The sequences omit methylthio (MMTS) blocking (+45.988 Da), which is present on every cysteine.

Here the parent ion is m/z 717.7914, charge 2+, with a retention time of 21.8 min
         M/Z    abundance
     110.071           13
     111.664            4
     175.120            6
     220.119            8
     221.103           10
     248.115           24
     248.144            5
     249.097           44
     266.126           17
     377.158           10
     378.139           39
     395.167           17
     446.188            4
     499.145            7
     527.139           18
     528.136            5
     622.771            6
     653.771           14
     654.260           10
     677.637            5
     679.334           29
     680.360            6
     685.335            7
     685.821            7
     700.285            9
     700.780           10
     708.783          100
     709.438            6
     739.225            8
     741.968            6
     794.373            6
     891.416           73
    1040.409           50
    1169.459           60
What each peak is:
175.120 → y1 +R
679.334 → y7
794.373 → y8 +D
891.416 → y9 +P
1040.409 → y10 +C
1169.459 → y11 +E
653.771 → y12++ +H
266.126 → b2 +QH
395.167 → b3 +E
248.115 → b2-H2O
249.097 → b2-NH3
377.158 → b3-H2O
378.139 → b3-NH3
527.139 → b4-NH3
739.225 → b6-NH3
708.783 → p-H2O++
110.071 → Imm-H
Peptide call: QHECPDSAGTSTR [confident]
Error: +1.3 ppm
Matched intensity: 82%
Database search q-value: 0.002
Species: Rattus norvegicus
Neutral mass: 1433.568 Da
Residues the ladder does not order: S7-T12

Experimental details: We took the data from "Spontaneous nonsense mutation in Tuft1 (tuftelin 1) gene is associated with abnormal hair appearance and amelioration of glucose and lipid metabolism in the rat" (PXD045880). The sample under study is from Rattus norvegicus. Digestion: trypsin. Fragmentation: HCD; instrument: Orbitrap Exploris 480.